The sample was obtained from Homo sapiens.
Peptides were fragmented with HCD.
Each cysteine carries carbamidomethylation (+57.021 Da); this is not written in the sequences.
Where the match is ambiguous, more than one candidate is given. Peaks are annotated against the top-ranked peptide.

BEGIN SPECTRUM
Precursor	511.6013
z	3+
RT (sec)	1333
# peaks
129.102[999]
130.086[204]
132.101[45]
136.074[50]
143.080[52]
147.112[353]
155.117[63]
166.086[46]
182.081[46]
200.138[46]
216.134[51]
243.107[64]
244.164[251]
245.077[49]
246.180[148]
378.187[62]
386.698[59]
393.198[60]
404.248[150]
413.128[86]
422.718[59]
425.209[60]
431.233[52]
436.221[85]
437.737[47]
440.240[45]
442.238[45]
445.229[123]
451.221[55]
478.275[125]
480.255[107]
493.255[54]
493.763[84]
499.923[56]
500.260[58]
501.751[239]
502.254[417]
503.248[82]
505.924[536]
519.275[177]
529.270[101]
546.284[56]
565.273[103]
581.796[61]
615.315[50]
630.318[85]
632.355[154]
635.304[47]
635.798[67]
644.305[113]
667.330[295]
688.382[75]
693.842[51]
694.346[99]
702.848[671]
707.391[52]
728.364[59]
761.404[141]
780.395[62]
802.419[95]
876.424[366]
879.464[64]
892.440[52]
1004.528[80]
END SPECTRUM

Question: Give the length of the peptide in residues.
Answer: 15 residues long.

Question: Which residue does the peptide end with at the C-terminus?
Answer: K, that is, lysine.

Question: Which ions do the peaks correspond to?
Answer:
y1: 147.112
y2: 246.180
y4: 404.248
y5: 519.275
y6: 632.355
y7: 761.404
y8: 876.424
y9: 1004.528
y10^2: 546.284
y11^2: 581.796
y13^2: 667.330
y14^2: 702.848
b2: 200.138
b5: 442.238
b6: 529.270
b8^2: 386.698
b9^2: 451.221
b11^2: 565.273
b13^2: 644.305
b14^2: 693.842
y1-18: 129.102
y1-17: 130.086
y5-17: 502.254
y9-18^2: 493.763
b5-17: 425.209
b8-17^2: 378.187
b13-18^2: 635.304
b13-17^2: 635.798
parent-17^3: 505.924
internal SK: 216.134
internal AGN: 243.107
internal DE: 245.077

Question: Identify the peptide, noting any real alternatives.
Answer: KAGNASKDEIDSAVK
How sure: 99%

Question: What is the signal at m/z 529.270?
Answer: Peak m/z 529.270 -> b6: the first 6 residues (KAGNAS), charge 1+.